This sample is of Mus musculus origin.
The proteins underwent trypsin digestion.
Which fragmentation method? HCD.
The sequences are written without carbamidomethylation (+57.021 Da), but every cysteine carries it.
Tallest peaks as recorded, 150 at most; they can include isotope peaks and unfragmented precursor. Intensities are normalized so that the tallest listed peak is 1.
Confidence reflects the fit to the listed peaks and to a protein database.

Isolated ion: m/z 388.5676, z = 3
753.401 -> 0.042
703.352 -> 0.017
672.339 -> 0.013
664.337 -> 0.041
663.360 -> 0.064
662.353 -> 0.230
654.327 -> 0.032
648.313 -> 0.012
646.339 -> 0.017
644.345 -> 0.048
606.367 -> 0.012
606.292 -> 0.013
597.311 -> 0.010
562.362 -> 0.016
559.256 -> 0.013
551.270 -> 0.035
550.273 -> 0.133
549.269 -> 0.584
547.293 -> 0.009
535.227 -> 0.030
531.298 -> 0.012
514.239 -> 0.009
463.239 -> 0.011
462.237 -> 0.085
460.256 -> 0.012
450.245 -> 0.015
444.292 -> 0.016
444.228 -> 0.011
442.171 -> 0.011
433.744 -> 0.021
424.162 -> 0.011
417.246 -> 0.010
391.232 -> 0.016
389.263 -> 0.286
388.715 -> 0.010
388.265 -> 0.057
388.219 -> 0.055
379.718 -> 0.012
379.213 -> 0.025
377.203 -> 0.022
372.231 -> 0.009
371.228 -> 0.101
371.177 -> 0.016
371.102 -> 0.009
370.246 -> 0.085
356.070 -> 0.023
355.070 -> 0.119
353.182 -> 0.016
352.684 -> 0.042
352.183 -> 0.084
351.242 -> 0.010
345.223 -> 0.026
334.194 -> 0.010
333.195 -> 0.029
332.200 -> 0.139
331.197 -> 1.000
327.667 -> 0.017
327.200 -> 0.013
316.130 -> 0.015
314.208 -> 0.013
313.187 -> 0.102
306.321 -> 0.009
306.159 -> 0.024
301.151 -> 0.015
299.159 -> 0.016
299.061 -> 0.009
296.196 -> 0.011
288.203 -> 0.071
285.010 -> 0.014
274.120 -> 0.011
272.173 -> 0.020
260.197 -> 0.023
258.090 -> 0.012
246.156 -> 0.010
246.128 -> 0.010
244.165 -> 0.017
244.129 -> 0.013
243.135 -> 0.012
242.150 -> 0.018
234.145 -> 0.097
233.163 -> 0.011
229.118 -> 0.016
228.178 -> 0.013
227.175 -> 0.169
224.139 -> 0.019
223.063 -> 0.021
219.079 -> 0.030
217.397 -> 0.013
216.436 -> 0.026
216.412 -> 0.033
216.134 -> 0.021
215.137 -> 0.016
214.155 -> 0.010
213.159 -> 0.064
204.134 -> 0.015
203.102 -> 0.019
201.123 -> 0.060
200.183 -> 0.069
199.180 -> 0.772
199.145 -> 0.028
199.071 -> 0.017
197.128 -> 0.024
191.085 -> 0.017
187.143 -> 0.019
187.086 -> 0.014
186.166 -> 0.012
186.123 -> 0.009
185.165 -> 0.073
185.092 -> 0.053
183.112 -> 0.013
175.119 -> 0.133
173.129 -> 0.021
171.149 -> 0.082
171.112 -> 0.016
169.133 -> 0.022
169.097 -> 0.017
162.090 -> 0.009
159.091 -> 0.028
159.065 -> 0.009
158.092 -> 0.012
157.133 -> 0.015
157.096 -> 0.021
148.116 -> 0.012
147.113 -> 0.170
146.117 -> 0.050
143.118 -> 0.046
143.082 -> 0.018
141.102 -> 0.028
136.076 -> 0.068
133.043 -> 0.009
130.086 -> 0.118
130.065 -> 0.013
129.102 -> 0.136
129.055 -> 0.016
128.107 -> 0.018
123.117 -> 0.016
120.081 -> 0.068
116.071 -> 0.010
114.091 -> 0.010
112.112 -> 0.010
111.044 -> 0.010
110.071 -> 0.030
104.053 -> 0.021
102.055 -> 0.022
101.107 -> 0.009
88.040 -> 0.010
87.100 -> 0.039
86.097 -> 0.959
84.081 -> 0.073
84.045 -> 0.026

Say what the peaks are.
{"175.119": "y1 +R", "345.223": "y3 +AV", "460.256": "y4 +D", "597.311": "y5 +H", "299.159": "y5^2", "654.327": "y6 +G", "327.667": "y6^2", "753.401": "y7 +V", "377.203": "y7^2", "433.744": "y8^2 +L", "199.145": "b2 +VV", "158.092": "y1-17", "171.149": "a2", "86.097": "L/I immonium", "88.040": "D immonium", "110.071": "H immonium", "87.100": "L/I immonium isotope"}

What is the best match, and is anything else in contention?
VVVLVGHDAVR
Chance of being right: 0.99
Likely also present: LLSMPSK (2+, m/z 388.22): y1 147.113, b2 227.175, y2 234.145, b3 314.208, y3 331.197, y4 462.237, y5 549.269, y6 662.353